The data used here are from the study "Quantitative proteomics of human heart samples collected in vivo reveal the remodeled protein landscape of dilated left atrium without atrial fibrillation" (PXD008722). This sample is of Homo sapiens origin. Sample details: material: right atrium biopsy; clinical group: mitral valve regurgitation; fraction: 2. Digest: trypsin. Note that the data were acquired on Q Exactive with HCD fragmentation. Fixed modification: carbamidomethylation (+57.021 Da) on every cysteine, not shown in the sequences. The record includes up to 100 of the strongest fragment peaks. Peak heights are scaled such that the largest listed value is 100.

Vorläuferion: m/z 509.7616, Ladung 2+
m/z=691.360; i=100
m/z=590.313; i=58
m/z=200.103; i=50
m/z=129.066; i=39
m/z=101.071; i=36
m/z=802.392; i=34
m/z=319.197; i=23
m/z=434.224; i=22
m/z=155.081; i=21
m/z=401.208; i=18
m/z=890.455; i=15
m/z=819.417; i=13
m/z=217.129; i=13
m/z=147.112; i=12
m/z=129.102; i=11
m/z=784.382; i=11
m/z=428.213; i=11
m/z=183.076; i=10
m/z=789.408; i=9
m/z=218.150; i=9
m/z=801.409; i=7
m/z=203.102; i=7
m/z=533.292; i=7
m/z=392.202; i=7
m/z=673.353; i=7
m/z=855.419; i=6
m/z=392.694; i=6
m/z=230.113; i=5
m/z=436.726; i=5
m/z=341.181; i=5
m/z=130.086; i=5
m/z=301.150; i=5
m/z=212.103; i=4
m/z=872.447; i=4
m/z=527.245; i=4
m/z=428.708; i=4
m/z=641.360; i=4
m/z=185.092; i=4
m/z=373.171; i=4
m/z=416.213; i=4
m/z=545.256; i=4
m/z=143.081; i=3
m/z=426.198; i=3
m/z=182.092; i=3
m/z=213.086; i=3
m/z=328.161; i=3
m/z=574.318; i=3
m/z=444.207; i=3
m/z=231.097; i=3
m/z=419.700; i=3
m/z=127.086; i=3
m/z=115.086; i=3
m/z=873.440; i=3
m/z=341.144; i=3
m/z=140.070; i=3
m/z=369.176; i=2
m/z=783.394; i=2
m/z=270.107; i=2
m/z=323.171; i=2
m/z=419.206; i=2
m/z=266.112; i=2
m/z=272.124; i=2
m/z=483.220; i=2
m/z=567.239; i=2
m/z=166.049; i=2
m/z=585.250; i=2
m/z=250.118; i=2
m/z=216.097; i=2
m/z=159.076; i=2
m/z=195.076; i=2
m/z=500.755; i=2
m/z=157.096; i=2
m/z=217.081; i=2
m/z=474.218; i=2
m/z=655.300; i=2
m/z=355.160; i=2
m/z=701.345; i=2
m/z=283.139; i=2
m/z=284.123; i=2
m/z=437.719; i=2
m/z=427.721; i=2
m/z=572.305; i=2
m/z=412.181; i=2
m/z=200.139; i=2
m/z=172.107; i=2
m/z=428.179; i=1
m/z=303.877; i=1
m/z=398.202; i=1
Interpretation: GAAQTGVDTAK
Match probability: 99%
Modifications: none
Formula: C41H71N13O17
Mass error: -0.4 ppm
Share of listed intensity explained: 73%
Cleavages seen: 9 of 10
From protein: Perilipin-4 (PLIN4, Q96Q06)
Protein positions: 680-690
Organism: Homo sapiens
Order taken from the database: G1-A2
Assigned peaks: 691.360 = y7, 590.313 = y6, 200.103 = b3, 129.066 = b2, 101.071 = a2, 802.392 = y8-NH3, 319.197 = y3, 434.224 = y4, 401.208 = y8-H2O++, 890.455 = y9, 819.417 = y8, 147.112 = y1, 129.102 = y1-H2O, 218.150 = y2, 801.409 = y8-H2O, 533.292 = y5, 673.353 = y7-H2O, 230.113 = int(QT), 436.726 = y9-H2O++, 130.086 = y1-NH3, 301.150 = int(AQT), 212.103 = int(QT-H2O), 872.447 = y9-H2O, 373.171 = int(TGVD), 416.213 = y4-H2O, 143.081 = int(AA), 182.092 = b3-H2O, 328.161 = b4, 115.086 = int(AA-CO), 272.124 = int(GVD), 159.076 = int(TG), 500.755 = precursor-H2O++, 157.096 = int(GV), 217.081 = int(DT), 283.139 = int(AQT-H2O), 572.305 = y6-H2O, 412.181 = b5-NH3, 200.139 = y2-H2O, 172.107 = a3